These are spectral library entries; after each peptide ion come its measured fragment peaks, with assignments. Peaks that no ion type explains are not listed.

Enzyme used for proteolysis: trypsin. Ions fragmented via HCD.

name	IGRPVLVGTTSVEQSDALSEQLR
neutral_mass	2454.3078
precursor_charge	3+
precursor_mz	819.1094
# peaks
1. 159.114,"0.12" "internal SV-28"
2. 175.120,"0.31" "y1"
3. 187.108,"0.07" "internal SV"
4. 197.129,"0.08" "internal PV"
5. 229.120,"0.09" "internal VE"
6. 240.099,"0.17" "internal EQ-18"
7. 258.110,"0.10" "internal EQ"
8. 288.204,"0.12" "y2"
9. 327.213,"0.13" "b3"
10. 396.759,"0.07" "b8^2"
11. 416.263,"0.19" "y3"
12. 438.279,"0.11" "b9-18^2"
13. 447.284,"0.17" "b9^2"
14. 488.803,"0.21" "b10-18^2"
15. 532.319,"0.25" "b11-18^2"
16. 545.308,"0.23" "y4"
17. 564.789,"0.07" "y10-18^2"
18. 565.288,"0.08" "y10-18^2 isotope"
19. 581.851,"0.11" "b12-18^2"
20. 632.339,"1.00" "y5"
21. 636.422,"0.34" "b6"
22. 707.495,"0.11" "a7"
23. 735.490,"0.59" "b7"
24. 745.423,"0.57" "y6"
25. 792.513,"0.26" "b8"
26. 816.461,"0.64" "y7"
27. 875.547,"0.08" "b9-18"
28. 893.557,"0.22" "b9"
29. 931.488,"0.62" "y8"
30. 994.611,"0.16" "b10"
31. 1000.504,"0.07" "y9-18"
32. 1018.520,"0.98" "y9"
33. 1053.647,"0.08" "a11"
34. 1063.630,"0.40" "b11-18"
35. 1081.642,"0.30" "b11"
36. 1128.570,"0.09" "y10-18"
37. 1129.555,"0.22" "y10-17"
38. 1146.578,"0.51" "y10"
39. 1152.719,"0.23" "a12"
40. 1180.712,"0.33" "b12"
41. 1257.608,"0.14" "y11-18"
42. 1258.603,"0.15" "y11-17"
43. 1275.621,"0.60" "y11"
44. 1281.754,"0.07" "a13"
45. 1309.752,"0.32" "b13"
46. 1374.682,"0.11" "y12"
47. 1461.719,"0.09" "y13"
How sure: 0.99

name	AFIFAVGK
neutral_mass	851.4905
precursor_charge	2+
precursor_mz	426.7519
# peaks
1. 120.081,"1.00" "imm. F"
2. 129.103,"0.29" "y1-18"
3. 130.087,"0.14" "y1-17"
4. 147.113,"0.20" "y1"
5. 191.119,"0.42" "a2"
6. 204.135,"0.20" "y2"
7. 219.114,"0.18" "b2"
8. 261.161,"0.14" "y5^2"
9. 303.204,"0.13" "y3"
10. 332.199,"0.12" "b3"
11. 374.243,"0.09" "y4"
12. 521.311,"0.18" "y5"
13. 634.394,"0.10" "y6"
How sure: 0.99